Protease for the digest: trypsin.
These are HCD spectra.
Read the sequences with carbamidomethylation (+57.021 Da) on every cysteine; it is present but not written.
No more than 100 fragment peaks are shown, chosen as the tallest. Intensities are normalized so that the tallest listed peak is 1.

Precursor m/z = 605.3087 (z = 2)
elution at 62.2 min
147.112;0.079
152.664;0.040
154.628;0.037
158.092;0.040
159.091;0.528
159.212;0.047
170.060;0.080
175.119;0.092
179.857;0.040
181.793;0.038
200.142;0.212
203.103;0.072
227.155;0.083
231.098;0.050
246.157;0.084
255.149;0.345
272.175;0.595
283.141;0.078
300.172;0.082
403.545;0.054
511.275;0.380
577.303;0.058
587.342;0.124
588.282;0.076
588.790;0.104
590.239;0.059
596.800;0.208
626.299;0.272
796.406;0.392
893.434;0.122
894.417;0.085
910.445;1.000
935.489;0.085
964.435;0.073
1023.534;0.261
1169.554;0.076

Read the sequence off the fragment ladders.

Converting the precursor at m/z 605.3087 (2+) to neutral mass gives 1208.603 Da.

From a start of water plus a proton (19.018), the y ions read from the C-terminal end:
y1 175.119: +156.101 = R
y2 246.157: +71.038 = A
y4 511.275: +265.118 = a gap consistent with H + Q
y5 626.299: +115.024 = D
y7 796.406: +170.107 = a gap consistent with A + V, or G + L/I
y8 910.445: +114.039 = N
y9 1023.534: +113.089 = L/I
Interval from the last y ion to the full peptide (MH+): 186.08 = W

These steps get as far as WLN[170.107]D[265.118]AR, leaving the gaps open. Leu and Ile weigh the same, so both are written L.

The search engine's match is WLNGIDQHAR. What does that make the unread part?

The gap of 170.107 is GI, calculated 170.106.
The gap of 265.118 is QH, calculated 265.117.
Total: 1208.605 Da calculated, 1208.603 Da from the precursor.

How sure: near certain
Assignments: 910.445 (y8+), 272.175 (a2+), 159.091 (W immonium), 796.406 (y7+), 511.275 (y4+), 626.299 (y5+), 1023.534 (y9+), 596.800 (precursor-NH3++), 893.434 (y8-NH3+), 175.119 (y1+), 246.157 (y2+), 300.172 (b2+), 158.092 (y1-NH3+)